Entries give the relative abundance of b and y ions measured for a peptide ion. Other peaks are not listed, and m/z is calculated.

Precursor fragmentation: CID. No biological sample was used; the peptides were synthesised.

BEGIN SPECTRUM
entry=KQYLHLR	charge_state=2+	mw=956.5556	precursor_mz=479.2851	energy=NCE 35
m/z (Th)	RelativeIntensity	Annotation
175.12	7	y1
257.16	6	b2
267.16	1	b4++
269.68	1	y4++
288.20	8	y2
335.69	1	b5++
351.21	1	y5++
392.23	2	b6++
415.24	31	y6++
420.22	5	b3
425.26	19	y3
533.31	4	b4
538.35	19	y4
670.37	5	b5
701.41	93	y5
783.45	11	b6
829.47	100	y6
END SPECTRUM

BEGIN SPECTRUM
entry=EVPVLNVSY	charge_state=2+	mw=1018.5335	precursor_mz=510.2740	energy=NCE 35
m/z (Th)	RelativeIntensity	Annotation
182.08	69	y1
229.12	6	b2
269.11	21	y2
326.17	2	b3
368.18	43	y3
425.24	13	b4
482.22	100	y4
538.32	24	b5
595.31	10	y5
652.37	54	b6
694.38	2	y6
751.43	27	b7
791.43	13	y7
838.47	80	b8
890.50	1	y8
END SPECTRUM

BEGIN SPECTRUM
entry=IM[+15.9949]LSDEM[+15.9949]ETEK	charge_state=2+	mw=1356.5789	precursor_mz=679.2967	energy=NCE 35
m/z (Th)	RelativeIntensity	Annotation
261.13	21	b2
276.16	1	y2
327.14	1	y5++
374.21	12	b3
377.20	4	y3
449.18	1	y7++
461.24	3	b4
506.25	3	y4
549.24	2	y9++
576.27	5	b5
622.75	24	y10++
653.28	5	y5
705.31	1	b6
782.32	10	y6
852.35	1	b7
897.35	19	y7
981.39	2	b8
984.38	52	y8
1082.44	1	b9
1097.47	100	y9
1211.48	3	b10
1244.50	2	y10
END SPECTRUM

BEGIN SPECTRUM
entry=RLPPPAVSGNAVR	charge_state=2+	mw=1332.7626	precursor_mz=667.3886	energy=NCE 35
m/z (Th)	RelativeIntensity	Annotation
270.19	18	b2
274.19	1	y2
302.16	1	y6++
345.22	3	y3
351.70	3	y7++
366.23	3	b7++
367.25	3	b3
435.74	7	y9++
438.26	3	b9++
459.27	3	y4
464.30	4	b4
484.27	21	y10++
495.28	6	b10++
516.29	7	y5
530.80	19	b11++
532.80	32	y11++
561.35	7	b5
589.34	14	y12++
603.32	39	y6
632.39	21	b6
702.39	9	y7
731.46	14	b7
773.43	4	y8
818.49	8	b8
870.48	14	y9
875.51	5	b9
967.53	15	y10
989.55	7	b10
1060.59	9	b11
1064.58	100	y11
1159.66	35	b12
1177.67	28	y12
END SPECTRUM